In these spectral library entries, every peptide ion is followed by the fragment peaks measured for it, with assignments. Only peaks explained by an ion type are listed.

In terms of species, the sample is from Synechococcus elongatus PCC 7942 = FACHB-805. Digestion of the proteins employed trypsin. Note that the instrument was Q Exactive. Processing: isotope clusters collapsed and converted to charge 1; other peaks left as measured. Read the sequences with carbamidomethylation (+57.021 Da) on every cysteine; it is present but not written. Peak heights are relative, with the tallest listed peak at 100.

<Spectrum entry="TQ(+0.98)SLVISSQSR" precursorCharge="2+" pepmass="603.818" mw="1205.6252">
<mz>158.092 173.128 175.119 183.113 185.165 201.124 203.103 213.088 213.159 231.098 245.125 262.151 300.119 300.193 318.129 413.205 431.213 477.240 564.273 677.356 776.426 889.514 976.541</mz>
<relInt>6 25 13 3 8 17 60 3 5 58 7 5 38 10 38 21 5 11 57 100 72 7 46</relInt>
<annotation>"y1-17" "int. SL-28" "y1" "int. SL-18" "int. LV-28" "int. SL" "a2" "b2-18" "int. LV" "b2" "y2-17" "y2" "b3-18" "int. SLV" "b3" "b4-18" "b4" "y4" "y5" "y6" "y7" "y8" "y9"</annotation>
</Spectrum>
Confidence in the match: almost certain, 99%

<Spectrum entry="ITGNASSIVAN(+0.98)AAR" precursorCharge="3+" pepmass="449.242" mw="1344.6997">
<mz>112.087 143.118 158.092 159.076 171.114 172.071 173.128 175.119 187.072 187.144 201.122 215.138 229.129 246.156 273.119 300.165 317.192 344.156 415.193 432.220 457.240 503.258 526.260 602.325 613.292 631.304 715.411</mz>
<relInt>9 11 12 7 7 6 17 34 3 10 6 8 9 6 7 3 73 12 8 73 3 100 8 36 9 5 4</relInt>
<annotation>"R-17 immonium" "int. VA-28" "y1-17" "int. TG" "int. VA" "int. GN" "int. SI-28" "y1" "int. AN(+0.98)" "a2" "int. SI" "b2" "y2-17" "y2" "int. TGN" "y3-17" "y3" "int. TGNA" "y4-17" "y4" "b5" "y5" "b6-18" "y6" "b7-18" "b7" "y7"</annotation>
</Spectrum>
Confidence in the match: almost certain, 99%

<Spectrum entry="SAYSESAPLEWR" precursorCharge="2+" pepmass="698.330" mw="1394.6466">
<mz>131.081 136.076 159.077 159.089 169.098 175.119 217.081 251.102 322.141 361.200 700.380 771.414 858.446 987.481 1074.523</mz>
<relInt>11 100 10 2 2 10 3 9 3 11 31 6 28 7 27</relInt>
<annotation>"a2" "Y immonium" "b2" "W immonium" "int. AP" "y1" "int. SE" "int. YS" "b3" "y2" "y5" "y6" "y7" "y8" "y9"</annotation>
</Spectrum>
Confidence in the match: almost certain, 99%